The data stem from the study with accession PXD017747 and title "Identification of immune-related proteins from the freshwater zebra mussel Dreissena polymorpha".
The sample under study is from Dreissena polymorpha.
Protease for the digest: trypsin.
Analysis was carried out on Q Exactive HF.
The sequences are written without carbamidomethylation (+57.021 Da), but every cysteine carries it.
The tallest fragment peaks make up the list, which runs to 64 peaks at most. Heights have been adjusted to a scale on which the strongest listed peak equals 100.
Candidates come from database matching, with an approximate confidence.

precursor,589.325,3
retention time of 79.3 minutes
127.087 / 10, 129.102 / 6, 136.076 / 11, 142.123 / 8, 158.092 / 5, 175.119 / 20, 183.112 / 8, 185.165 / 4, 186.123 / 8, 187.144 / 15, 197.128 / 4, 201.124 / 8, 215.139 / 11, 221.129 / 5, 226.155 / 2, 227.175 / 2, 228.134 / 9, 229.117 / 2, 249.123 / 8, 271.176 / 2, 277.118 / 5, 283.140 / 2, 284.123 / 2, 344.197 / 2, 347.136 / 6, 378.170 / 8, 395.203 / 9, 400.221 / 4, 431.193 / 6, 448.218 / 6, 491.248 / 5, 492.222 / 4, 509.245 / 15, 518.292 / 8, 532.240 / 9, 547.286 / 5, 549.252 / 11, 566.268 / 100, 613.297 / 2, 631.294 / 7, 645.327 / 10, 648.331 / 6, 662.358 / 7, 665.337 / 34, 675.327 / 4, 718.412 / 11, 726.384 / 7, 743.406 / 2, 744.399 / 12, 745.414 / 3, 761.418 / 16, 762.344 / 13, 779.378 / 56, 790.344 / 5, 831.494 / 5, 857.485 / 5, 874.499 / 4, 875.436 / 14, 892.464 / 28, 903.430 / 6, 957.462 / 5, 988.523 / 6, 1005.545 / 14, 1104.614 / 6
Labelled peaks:
y1+ 175.119
y3+ 395.203
y4+ 509.245
y5+ 566.268
y6+ 665.337
y7+ 779.378
y8+ 892.464
y9+ 1005.545
y10+ 1104.614
b2+ 215.139
b4+ 491.248
b6+ 761.418
b7+ 874.499
y1-NH3+ 158.092
y4-NH3+ 492.222
y7-NH3+ 762.344
y8-NH3+ 875.436
y9-NH3+ 988.523
b2-H2O+ 197.128
b3-H2O+ 344.197
b5-NH3+ 645.327
b6-H2O+ 743.406
b6-NH3+ 744.399
a2+ 187.144
internal TF-CO 221.129
internal IL 227.175
internal LN 228.134
internal TF 249.123
internal K(carb)V 271.176
internal FE 277.118
internal EK(carb)V 400.221
internal FEK(carb) 448.218
internal FEK(carb)V 547.286
imm Y 136.076
Potential peptides:
1. ITFEK(carb)VILNVGNGYR	90%
Mods: carbamylation on K5 | Elemental formula: C80H128N22O23 | Backbone bonds with an ion: 11 of 14 | Protein match: C1q domain-containing protein (DPMN_013942, A0A9D4S304) | Location: 118-132 | Precursor neutral mass: 1764.953 Da | Residues the ladder does not order: I1-T2, F3-E4, G13-Y14